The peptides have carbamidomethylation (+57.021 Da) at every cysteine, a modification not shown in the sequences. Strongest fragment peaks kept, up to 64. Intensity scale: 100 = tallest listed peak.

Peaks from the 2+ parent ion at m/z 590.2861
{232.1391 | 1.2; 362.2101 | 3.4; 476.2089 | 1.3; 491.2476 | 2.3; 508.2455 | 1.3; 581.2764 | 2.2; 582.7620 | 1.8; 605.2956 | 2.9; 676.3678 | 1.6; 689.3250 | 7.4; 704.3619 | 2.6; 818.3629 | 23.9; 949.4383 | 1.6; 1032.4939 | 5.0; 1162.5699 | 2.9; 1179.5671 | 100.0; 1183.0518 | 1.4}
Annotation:
y2 +GR: 232.1391
y4 +ED: 476.2089
y6 +NV: 689.3250
y7 +E: 818.3629
y8 +K(hib): 1032.4939
b2 +FK(hib): 362.2101
b3 +E: 491.2476
b4 +N: 605.2956
b5 +V: 704.3619
y8-17^2: 508.2455
a5: 676.3678
precursor-18^2: 581.2764
precursor: 1179.5671
Possible identities:
1. FK(hib)ENVEDGR (good)
Error: +0.7 ppm; Share of listed intensity explained: 95%; Cleavages seen: 6 of 8; Protein match: Dimethylaniline monooxygenase [N-oxide-forming] 2 (Fmo2, Q8K2I3); Location: 43-51; Organism: Mus musculus; Observed mass: 1178.558 Da; Order taken from the database: E6-D7, G8-R9

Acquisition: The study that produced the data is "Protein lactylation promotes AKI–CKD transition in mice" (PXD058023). Species: Mus musculus. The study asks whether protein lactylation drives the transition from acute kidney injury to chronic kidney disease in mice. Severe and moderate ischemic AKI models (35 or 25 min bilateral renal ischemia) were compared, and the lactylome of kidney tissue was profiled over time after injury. Sample details: material: kidney. Digestion was done with trypsin. Instrument = timsTOF Pro. Charge deconvolution was applied to those fragments whose charge was readable.